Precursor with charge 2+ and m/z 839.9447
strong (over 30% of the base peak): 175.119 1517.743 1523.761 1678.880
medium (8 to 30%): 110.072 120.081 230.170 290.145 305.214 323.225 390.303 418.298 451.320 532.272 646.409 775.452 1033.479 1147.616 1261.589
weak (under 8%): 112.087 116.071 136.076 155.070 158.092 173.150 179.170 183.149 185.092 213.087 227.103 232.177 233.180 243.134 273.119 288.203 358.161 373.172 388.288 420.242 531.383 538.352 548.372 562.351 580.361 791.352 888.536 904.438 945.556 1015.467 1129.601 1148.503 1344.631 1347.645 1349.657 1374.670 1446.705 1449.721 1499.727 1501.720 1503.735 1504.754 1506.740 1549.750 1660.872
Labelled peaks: 112.087 is imm R-NH3, 158.092 is y1-NH3, 175.119 is y1, 273.119 is y2-NH3, 290.145 is y2, 305.214 is intact tag, 358.161 is internal LDE, 373.172 is internal IGSD, 390.303 is a1, 418.298 is b1, 531.383 is b2, 532.272 is y4, 646.409 is b3, 775.452 is b4, 791.352 is y7, 888.536 is b5, 904.438 is y8, 945.556 is b6, 1015.467 is y9-H2O, 1033.479 is y9, 1129.601 is b8-H2O, 1147.616 is b8, 1148.503 is y10, 1261.589 is y11, 1678.880 is precursor
Putative IDs:
1. [+304.2071]-ILDEIGSDIEDR (firm, 99%)
Modifications: a TMTpro tag on the N-terminus | Formula: C65[13C]7H120N16[15N]2O27 | Error: +0.2 ppm | Bonds covered: 9 of 11 | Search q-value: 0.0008 | Species: Python bivittatus | Specificity: one end was not made by the enzyme | Order taken from the database: S7-D8, I9-E10

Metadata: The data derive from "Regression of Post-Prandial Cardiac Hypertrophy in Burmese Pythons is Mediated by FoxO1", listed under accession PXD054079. Sample: Python bivittatus. Conditions of this sample: material: heart ventricle tissue; mixed: pooled feeding timepoints (TMT multiplex). Protein digestion was performed with trypsin. MS used: Q Exactive HF-X. Fragment peaks have been charge-reduced to 1+ wherever their charge could be determined.